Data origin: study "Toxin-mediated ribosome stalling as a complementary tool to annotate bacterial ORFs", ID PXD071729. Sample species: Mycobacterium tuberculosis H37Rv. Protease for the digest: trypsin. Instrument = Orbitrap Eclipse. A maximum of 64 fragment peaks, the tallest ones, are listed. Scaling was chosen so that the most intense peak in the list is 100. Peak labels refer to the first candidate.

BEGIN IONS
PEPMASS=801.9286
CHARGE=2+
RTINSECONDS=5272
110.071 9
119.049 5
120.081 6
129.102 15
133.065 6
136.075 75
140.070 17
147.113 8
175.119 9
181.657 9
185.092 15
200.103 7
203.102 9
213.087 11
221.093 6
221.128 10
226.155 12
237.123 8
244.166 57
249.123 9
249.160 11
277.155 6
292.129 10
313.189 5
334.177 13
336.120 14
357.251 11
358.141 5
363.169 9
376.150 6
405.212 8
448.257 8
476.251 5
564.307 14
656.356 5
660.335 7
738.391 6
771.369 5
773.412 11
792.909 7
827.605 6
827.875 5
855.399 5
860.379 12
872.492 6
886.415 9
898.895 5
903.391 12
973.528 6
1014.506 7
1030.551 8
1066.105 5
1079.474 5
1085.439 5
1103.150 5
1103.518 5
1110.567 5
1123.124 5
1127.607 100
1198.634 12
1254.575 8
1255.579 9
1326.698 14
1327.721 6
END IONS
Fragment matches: 175.12: y1, 660.34: y5, 773.41: y6, 872.49: y7, 973.53: y8, 1030.55: y9, 1127.61: y10, 564.31: y10++, 1198.63: y11, 1326.70: y13, 277.16: b2, 334.18: b3, 405.21: b4, 476.25: b5, 1110.57: y10-NH3, 249.16: a2, 448.26: a5, 792.91: precursor-H2O++, 200.10: internal-GAA, 221.09: internal-YG, 292.13: internal-YGA, 363.17: internal-YGAA, 136.08: Imm-Y
ID: LYGAAPGTVIEEINR
Reliability: 99%
Also possible: n/a
Modifications: none
Molecular formula: C71H115N19O23
Calculated mass: 1601.8413 Da
Cleavages seen: 10 of 14
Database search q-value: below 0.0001
Order taken from the database: L1-Y2, E11-N14